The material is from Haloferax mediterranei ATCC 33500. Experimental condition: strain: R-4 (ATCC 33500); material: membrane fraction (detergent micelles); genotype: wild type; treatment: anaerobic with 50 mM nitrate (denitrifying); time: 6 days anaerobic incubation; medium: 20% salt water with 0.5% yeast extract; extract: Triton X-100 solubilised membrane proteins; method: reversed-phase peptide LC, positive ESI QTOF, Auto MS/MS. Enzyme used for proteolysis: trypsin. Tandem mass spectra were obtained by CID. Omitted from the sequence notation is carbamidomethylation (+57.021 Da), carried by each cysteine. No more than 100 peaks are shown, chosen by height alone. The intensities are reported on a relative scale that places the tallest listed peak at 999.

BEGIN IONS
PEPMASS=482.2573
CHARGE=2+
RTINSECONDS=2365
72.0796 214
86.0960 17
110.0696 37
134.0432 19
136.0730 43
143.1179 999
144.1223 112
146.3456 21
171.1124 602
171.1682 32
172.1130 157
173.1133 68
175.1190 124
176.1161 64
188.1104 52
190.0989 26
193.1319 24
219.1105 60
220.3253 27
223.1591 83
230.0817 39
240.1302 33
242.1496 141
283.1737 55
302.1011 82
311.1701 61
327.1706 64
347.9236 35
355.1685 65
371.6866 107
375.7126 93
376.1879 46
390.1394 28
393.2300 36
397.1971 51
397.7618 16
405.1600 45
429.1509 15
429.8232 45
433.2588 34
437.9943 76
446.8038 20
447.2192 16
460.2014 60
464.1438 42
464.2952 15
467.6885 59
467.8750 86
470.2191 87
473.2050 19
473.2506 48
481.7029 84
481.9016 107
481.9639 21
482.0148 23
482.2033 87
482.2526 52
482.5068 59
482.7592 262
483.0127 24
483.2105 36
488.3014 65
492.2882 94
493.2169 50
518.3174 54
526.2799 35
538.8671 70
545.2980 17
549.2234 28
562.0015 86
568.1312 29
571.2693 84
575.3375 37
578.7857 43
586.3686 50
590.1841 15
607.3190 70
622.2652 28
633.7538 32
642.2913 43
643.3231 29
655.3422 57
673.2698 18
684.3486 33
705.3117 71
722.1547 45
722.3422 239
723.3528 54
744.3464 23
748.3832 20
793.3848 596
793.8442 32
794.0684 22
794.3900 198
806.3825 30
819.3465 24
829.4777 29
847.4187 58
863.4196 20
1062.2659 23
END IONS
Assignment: AVADDVAFR [0.90]
Molecular formula: C42H66N12O14
Matched intensity: 48%
Bond coverage: 6 of 8
Protein: Prephenate dehydratase (pheA2, I3R1P0)
Position in protein: 19-27
Neutral mass: 962.500 Da
Residues whose order the peaks leave open: A1-V2, A7-F8
Explained peaks: immonium V = 72.0796, a2 = 143.1179, a2+i = 144.1223, b2 = 171.1124, y1 = 175.1190, internal AF = 219.1105, b3 = 242.1496, y3 = 393.2300, y7^2 = 397.1971, p-H2O^2 = 473.2506, y4 = 492.2882, b6 = 571.2693, y5 = 607.3190, y6-NH3 = 705.3117, y6 = 722.3422, y7 = 793.3848, y7+i = 794.3900